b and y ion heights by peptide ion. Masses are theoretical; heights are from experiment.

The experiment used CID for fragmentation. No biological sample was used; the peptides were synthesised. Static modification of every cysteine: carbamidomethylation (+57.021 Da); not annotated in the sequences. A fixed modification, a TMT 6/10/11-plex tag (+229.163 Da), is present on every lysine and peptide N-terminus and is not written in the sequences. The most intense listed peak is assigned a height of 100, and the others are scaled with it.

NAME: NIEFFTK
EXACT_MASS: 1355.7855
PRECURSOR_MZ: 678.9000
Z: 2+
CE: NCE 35
m/z, height, assignment
344.213, 64, b1
376.276, 31, y1
386.234, 3, y4^2
450.755, 2, y5^2
457.297, 47, b2
477.323, 40, y2
586.340, 98, b3
624.392, 60, y3
733.408, 39, b4
771.460, 100, y4
880.477, 37, b5
900.503, 97, y5
981.524, 19, b6
1013.587, 46, y6

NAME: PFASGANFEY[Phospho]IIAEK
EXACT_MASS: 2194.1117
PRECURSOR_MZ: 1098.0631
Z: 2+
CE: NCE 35
m/z, height, assignment
376.276, 68, y1
474.291, 52, b2
505.318, 53, y2
545.328, 70, b3
576.355, 82, y3
587.802, 6, y7^2
632.361, 45, b4
661.336, 3, y8^2
689.440, 100, y4
718.357, 6, y9^2
753.876, 4, y10^2
760.419, 53, b6
782.387, 4, y11^2
802.524, 36, y5
861.421, 10, y13^2
874.462, 70, b7
934.955, 11, y14^2
1021.530, 82, b8
1045.553, 70, y6
1150.573, 51, b9
1174.596, 21, y7
1321.664, 58, y8
1393.603, 26, b10
1435.707, 50, y9
1506.687, 68, b11
1563.766, 52, y11
1619.771, 56, b12
1650.798, 58, y12
1690.808, 39, b13
1721.835, 28, y13
1819.851, 45, b14
1868.903, 7, y14

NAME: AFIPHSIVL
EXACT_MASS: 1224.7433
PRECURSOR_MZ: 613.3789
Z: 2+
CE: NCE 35
m/z, height, assignment
231.170, 1, y2
398.239, 27, b5^2
441.755, 68, b6^2
448.276, 2, b2
498.297, 47, b7^2
547.832, 100, b8^2
561.360, 25, b3
568.345, 1, y5
658.413, 2, b4
665.398, 8, y6
795.471, 8, b5
882.503, 2, b6

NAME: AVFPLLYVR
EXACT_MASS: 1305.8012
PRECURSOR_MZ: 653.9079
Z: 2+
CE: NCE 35
m/z, height, assignment
274.187, 5, y2
301.207, 57, b1
400.276, 60, b2
437.251, 7, y3
503.808, 1, y8^2
547.344, 78, b3
550.335, 6, y4
644.397, 16, b4
663.419, 5, y5
757.481, 77, b5
760.472, 79, y6
870.565, 100, b6
907.540, 89, y7
1006.608, 67, y8
1033.628, 45, b7
1132.697, 28, b8

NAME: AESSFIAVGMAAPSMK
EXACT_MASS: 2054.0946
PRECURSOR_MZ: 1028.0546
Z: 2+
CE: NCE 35
m/z, height, assignment
301.207, 1, b1
376.276, 9, y1
430.250, 7, b2
507.316, 7, y2
517.282, 5, b3
594.348, 4, y3
604.314, 12, b4
691.401, 100, y4
751.382, 35, b5
762.438, 34, y5
833.475, 24, y6
864.466, 48, b6
935.504, 64, b7
964.516, 15, y7
1034.572, 27, b8
1091.593, 21, b9
1120.606, 22, y9
1191.643, 31, y10
1222.634, 16, b10
1293.671, 24, b11
1304.727, 10, y11
1364.708, 31, b12
1451.795, 4, y12
1538.827, 3, y13
1548.793, 1, b14
1625.859, 4, y14
1679.833, 1, b15
1754.902, 2, y15

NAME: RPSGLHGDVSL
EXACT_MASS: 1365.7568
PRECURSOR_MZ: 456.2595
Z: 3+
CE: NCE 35
m/z, height, assignment
132.102, 4, y1
219.134, 31, y2
318.202, 4, y3
370.734, 6, b5^2
399.211, 10, y8^2
433.229, 4, y4
439.264, 40, b6^2
442.727, 6, y9^2
467.775, 6, b7^2
490.251, 2, y5
525.288, 87, b8^2
574.822, 100, b9^2
618.338, 98, b10^2
627.310, 13, y6

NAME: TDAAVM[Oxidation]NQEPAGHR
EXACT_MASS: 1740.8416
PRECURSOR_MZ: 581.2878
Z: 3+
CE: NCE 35
m/z, height, assignment
175.119, 2, y1
269.148, 12, y5^2
312.178, 2, y2
369.199, 7, y3
397.699, 1, y7^2
440.236, 5, y4
446.245, 11, b2
454.720, 4, y8^2
517.282, 11, b3
528.238, 13, y9^2
537.289, 100, y5
588.319, 33, b4
613.291, 1, y11^2
648.809, 7, y12^2
666.332, 34, y6
687.387, 77, b5
784.372, 15, b13^2
794.390, 12, y7
834.423, 23, b6
908.433, 13, y8
948.466, 5, b7
1055.469, 2, y9
1076.524, 2, b8
1205.567, 7, b9

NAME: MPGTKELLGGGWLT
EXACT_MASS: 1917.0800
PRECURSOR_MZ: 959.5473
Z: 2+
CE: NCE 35
m/z, height, assignment
361.211, 24, b1
458.263, 2, b2
515.285, 2, b3
533.272, 1, y5
590.293, 2, y6
608.362, 22, b7^2
616.333, 2, b4
651.885, 3, y10^2
664.904, 36, b8^2
693.415, 9, b9^2
702.408, 3, y11^2
703.377, 2, y7
721.926, 15, b10^2
730.919, 3, y12^2
750.436, 70, b11^2
779.446, 23, y13^2
816.461, 3, y8
843.476, 97, b12^2
900.018, 100, b13^2
945.504, 3, y9
973.591, 3, b5
1102.633, 8, b6
1215.717, 11, b7
1302.762, 4, y10
1328.801, 15, b8
1385.823, 4, b9
1403.810, 2, y11
1442.844, 2, b10
1460.831, 2, y12
1499.866, 3, b11
1557.884, 42, y13

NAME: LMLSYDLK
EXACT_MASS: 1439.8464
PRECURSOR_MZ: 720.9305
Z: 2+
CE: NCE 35
m/z, height, assignment
343.254, 19, b1
376.276, 12, y1
474.295, 24, b2
489.360, 100, y2
587.379, 24, b3
604.387, 12, y3
674.411, 14, b4
767.450, 12, y4
837.474, 5, b5
854.482, 32, y5
952.501, 90, b6
967.566, 18, y6
1065.585, 8, b7
1098.607, 25, y7

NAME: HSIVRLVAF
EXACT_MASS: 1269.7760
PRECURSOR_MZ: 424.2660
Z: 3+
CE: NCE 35
m/z, height, assignment
166.086, 14, y1
227.634, 1, b2^2
237.123, 8, y2
284.176, 2, b3^2
336.192, 1, y3
367.229, 4, b1
409.268, 2, y7^2
411.761, 1, b5^2
454.261, 2, b2
468.303, 2, b6^2
517.837, 38, b7^2
553.356, 100, b8^2
605.377, 2, y5
704.445, 7, y6

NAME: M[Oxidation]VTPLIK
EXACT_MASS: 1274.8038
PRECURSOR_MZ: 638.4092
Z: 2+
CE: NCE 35
m/z, height, assignment
376.276, 37, y1
377.206, 19, b1
476.274, 14, b2
489.360, 12, y2
577.322, 33, b3
602.444, 2, y3
699.497, 100, y4
787.459, 8, b5
800.544, 46, y5
899.613, 36, y6
900.543, 19, b6

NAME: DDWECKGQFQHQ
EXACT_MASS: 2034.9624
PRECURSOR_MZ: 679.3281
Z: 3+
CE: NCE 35
m/z, height, assignment
284.135, 12, y2
345.197, 8, b1
460.224, 31, b2
551.304, 3, y7^2
559.262, 4, y4
631.319, 79, y8^2
646.303, 24, b3
739.361, 61, b8^2
744.342, 4, y6
775.346, 12, b4
788.880, 32, y10^2
812.895, 59, b9^2
846.393, 8, y11^2
876.924, 100, b10^2
935.377, 1, b5
945.454, 35, b11^2